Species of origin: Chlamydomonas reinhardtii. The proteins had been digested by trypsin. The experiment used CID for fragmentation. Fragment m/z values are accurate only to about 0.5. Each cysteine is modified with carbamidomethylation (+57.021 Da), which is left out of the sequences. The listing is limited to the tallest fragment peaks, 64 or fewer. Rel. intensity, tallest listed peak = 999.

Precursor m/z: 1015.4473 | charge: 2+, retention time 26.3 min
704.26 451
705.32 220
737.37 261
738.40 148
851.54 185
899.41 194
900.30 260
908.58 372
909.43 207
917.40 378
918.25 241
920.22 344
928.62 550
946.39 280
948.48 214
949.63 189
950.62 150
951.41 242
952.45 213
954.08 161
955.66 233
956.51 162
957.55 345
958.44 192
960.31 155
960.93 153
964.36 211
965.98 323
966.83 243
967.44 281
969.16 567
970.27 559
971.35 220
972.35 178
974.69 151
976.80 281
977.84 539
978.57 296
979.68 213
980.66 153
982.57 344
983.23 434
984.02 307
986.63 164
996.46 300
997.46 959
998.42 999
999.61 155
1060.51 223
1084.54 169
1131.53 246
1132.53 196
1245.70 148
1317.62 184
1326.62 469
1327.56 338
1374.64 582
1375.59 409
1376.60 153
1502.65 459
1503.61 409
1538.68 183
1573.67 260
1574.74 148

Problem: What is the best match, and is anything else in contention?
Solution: VDGGQAGAGGEANGGKPDGMEVG
Estimated confidence: near certain
Could also be: -

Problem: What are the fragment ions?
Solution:
ion	m/z
y7+	704.26
y10+	946.39
y11+	1060.51
y12+	1131.53
y14+	1317.62
y15+	1374.64
y17+	1502.65
y18+	1573.67
y19++	851.54
y21++	908.58
y22++	965.98
b11+	899.41
b13+	1084.54
b16+	1326.62
b18+	1538.68
b21++	928.62
y7+ isotope	705.32
y12+ isotope	1132.53
b16+ isotope	1327.56
y15+ isotope	1375.59
y17+ isotope	1503.61
y18+ isotope	1574.74

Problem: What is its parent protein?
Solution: U2A'/phosphoprotein 32 family A C-terminal domain-containing protein (CHLRE_16g679600v5, A0A2K3CV63), residues 273 to 295.